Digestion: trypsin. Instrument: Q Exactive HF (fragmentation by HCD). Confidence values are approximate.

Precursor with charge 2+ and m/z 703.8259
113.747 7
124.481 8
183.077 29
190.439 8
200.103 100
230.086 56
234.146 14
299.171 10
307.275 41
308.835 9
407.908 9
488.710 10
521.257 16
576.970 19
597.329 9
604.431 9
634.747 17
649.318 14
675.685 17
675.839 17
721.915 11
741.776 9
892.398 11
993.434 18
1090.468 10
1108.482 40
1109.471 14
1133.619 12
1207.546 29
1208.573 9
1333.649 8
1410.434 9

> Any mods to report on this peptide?
No modification to report.

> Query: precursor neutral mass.
Take the m/z, subtract 1.00728, multiply what remains by 2, and you get 1405.637 Da.

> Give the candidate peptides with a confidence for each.
AQVDTNEQGTESK
Posterior probability: 99%
Other candidates: nothing close

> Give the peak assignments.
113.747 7 unassigned
124.481 8 unassigned
183.077 29 b2-NH3
190.439 8 unassigned
200.103 100 b2
230.086 56 unassigned
234.146 14 y2
299.171 10 b3
307.275 41 unassigned
308.835 9 unassigned
407.908 9 unassigned
488.710 10 y9-NH3 2+
521.257 16 y5
576.970 19 unassigned
597.329 9 unassigned
604.431 9 unassigned
634.747 17 unassigned
649.318 14 y6
675.685 17 unassigned
675.839 17 unassigned
721.915 11 unassigned
741.776 9 unassigned
892.398 11 y8
993.434 18 y9
1090.468 10 y10-H2O
1108.482 40 y10
1109.471 14 unassigned
1133.619 12 unassigned
1207.546 29 y11
1208.573 9 unassigned
1333.649 8 unassigned
1410.434 9 unassigned

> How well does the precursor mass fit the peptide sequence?
Calculated m/z: 703.8233; error: +3.6 ppm.

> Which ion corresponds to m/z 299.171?
The identity of the m/z 299.171 peak is b3: the first 3 residues (AQV), charge 1+.

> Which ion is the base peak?
The ion b2 gives the peak at m/z 200.103; it corresponds to the first 2 residues (AQ), charge 1+.